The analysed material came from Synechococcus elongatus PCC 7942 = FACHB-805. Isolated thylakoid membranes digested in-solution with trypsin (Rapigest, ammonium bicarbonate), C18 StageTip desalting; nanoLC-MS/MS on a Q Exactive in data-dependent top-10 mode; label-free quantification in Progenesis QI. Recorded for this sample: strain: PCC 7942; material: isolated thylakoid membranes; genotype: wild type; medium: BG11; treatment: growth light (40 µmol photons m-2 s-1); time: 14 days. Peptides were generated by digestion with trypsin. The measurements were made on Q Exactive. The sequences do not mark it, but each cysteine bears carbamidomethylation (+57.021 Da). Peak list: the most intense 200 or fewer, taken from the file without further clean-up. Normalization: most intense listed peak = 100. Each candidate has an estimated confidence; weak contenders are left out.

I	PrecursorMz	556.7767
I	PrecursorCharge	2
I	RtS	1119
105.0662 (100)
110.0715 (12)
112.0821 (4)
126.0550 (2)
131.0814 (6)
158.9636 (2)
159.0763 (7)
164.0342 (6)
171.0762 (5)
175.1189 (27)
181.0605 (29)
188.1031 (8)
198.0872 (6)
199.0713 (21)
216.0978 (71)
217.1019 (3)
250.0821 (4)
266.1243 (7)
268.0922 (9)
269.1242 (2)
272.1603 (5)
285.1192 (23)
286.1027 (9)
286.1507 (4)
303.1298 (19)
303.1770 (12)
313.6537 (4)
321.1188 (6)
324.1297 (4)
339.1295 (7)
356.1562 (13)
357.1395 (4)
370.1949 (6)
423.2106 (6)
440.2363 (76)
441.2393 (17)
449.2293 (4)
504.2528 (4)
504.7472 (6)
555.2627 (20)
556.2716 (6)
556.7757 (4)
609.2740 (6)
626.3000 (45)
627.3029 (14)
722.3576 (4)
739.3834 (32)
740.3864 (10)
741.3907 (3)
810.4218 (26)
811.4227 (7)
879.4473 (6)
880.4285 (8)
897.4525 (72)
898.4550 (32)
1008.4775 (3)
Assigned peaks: 175.12 y1+ +R | 303.18 y2+ +Q | 440.24 y3+ +H | 626.30 y5+ +AD | 313.65 y5++ | 739.38 y6+ +L | 370.19 y6++ | 810.42 y7+ +A | 897.45 y8+ +S | 449.23 y8++ | 216.10 b2+ +SQ | 303.13 b3+ +S | 286.15 y2-NH3+ | 423.21 y3-NH3+ | 609.27 y5-NH3+ | 722.36 y6-NH3+ | 879.45 y8-H2O+ | 880.43 y8-NH3+ | 1008.48 y9-NH3+ | 504.25 y9-H2O++ | 504.75 y9-NH3++ | 198.09 b2-H2O+ | 199.07 b2-NH3+ | 285.12 b3-H2O+ | 286.10 b3-NH3+ | 356.16 b4-H2O+ | 357.14 b4-NH3+ | 188.10 a2+ | 556.78 parent++ | 131.08 internal SA-CO | 159.08 internal SA | 266.12 internal HQ | 272.16 internal SAL | 324.13 internal ADH | 110.07 Imm-H | 217.10 b2+ iso1 | 441.24 y3+ iso1 | 627.30 y5+ iso1 | 740.39 y6+ iso1 | 741.39 y6+ iso2 | 811.42 y7+ iso1 | 898.46 y8+ iso1
Best hit: SQSALADHQR
Assignment confidence: almost certain, 99%
Error: +1.6 ppm | Matched intensity: 76% | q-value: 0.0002 | Observed mass: 1111.539 Da